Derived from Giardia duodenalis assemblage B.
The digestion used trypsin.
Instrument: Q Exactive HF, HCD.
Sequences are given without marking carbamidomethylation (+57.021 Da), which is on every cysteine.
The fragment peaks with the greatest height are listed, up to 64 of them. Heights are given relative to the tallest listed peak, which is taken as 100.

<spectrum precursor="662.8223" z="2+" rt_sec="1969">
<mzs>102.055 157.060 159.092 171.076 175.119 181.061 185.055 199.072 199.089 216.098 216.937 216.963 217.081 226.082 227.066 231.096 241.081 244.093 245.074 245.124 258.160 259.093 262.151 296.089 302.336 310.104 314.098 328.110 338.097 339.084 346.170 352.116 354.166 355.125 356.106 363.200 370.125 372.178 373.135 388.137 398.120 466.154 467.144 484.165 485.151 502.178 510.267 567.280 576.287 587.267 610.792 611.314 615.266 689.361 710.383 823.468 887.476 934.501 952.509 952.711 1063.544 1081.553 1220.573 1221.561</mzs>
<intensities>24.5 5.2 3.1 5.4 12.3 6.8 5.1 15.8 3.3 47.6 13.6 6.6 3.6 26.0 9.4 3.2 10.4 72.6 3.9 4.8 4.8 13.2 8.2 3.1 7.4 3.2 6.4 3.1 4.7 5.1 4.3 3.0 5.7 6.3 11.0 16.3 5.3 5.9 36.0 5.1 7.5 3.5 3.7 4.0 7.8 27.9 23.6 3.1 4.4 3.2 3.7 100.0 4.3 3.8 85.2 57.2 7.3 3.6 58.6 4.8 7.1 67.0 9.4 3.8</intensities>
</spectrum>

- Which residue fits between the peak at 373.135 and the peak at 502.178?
  They sit 129.043 apart, and that matches glutamate (E) (residue mass 129.043).

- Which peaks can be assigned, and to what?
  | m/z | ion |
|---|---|
| 175.119 | y1 +R |
| 262.151 | y2 +S |
| 363.200 | y3 +T |
| 510.267 | y4 +F |
| 611.314 | y5 +T |
| 710.383 | y6 +V |
| 823.468 | y7 +L |
| 952.509 | y8 +E |
| 1081.553 | y9 +E |
| 244.093 | b2 +NE |
| 373.135 | b3 +E |
| 502.178 | b4 +E |
| 615.266 | b5 +L |
| 245.124 | y2-NH3 |
| 346.170 | y3-NH3 |
| 934.501 | y8-H2O |
| 1063.544 | y9-H2O |
| 226.082 | b2-H2O |
| 227.066 | b2-NH3 |
| 355.125 | b3-H2O |
| 356.106 | b3-NH3 |
| 484.165 | b4-H2O |
| 485.151 | b4-NH3 |
| 216.098 | a2 |
| 587.267 | a5 |
| 231.096 | internal EE-CO |
| 241.081 | internal EE-H2O |
| 259.093 | internal EE |
| 354.166 | internal EEL-H2O |
| 370.125 | internal EEE-H2O |
| 372.178 | internal EEL |
| 388.137 | internal EEE |
| 102.055 | immonium E |

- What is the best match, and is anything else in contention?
  NEEELVTFTSR 99%